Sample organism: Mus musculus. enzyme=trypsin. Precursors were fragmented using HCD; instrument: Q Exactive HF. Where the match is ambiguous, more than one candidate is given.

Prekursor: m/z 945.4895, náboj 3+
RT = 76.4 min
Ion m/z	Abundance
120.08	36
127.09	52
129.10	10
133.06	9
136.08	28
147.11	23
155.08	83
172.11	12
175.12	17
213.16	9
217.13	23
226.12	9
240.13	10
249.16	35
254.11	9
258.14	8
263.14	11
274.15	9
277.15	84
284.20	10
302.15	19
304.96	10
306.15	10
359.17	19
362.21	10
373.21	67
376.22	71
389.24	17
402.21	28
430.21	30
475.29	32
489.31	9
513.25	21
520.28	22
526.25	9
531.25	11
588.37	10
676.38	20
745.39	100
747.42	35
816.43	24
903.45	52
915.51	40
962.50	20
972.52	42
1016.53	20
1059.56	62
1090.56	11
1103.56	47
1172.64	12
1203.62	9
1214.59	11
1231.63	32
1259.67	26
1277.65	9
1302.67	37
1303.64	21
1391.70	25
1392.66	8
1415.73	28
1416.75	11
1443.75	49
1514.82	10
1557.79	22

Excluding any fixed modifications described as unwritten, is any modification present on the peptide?
No, there is none to report.

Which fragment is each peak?
| m/z | ion |
|---|---|
| 120.08 | immonium F |
| 127.09 | a2 |
| 129.10 | y1-18 |
| 147.11 | y1 |
| 155.08 | b2 |
| 226.12 | int. GPA |
| 240.13 | int. PAA |
| 258.14 | y2-18 |
| 274.15 | a3 |
| 302.15 | b3 |
| 306.15 | int. PAH |
| 359.17 | b4 |
| 389.24 | y3 |
| 402.21 | a5 |
| 430.21 | b5 |
| 513.25 | b6-18 |
| 526.25 | b12^2 |
| 531.25 | b6 |
| 676.38 | y6 |
| 747.42 | y7 |
| 915.51 | y9 |
| 972.52 | y10 |
| 1059.56 | y11 |
| 1172.64 | y12 |
| 1214.59 | b27-18^2 |
| 1259.67 | y13 |
| 1277.65 | b14 |
| 1391.70 | b15 |
| 1443.75 | y15 |
| 1557.79 | y16 |

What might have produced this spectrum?
GPFGATGGTPAHLLNPSSLSGPAASSLLEK (confidence 99%)
Probable second peptide in the scan: IYVVLAQSISAPQFPEK [z=2] - b2 277.15, y3 373.21, b3 376.22, b4 475.29, y4 520.28, b5 588.37, y6 745.39, y8 903.45, y9 1016.53, y10 1103.56, y11 1231.63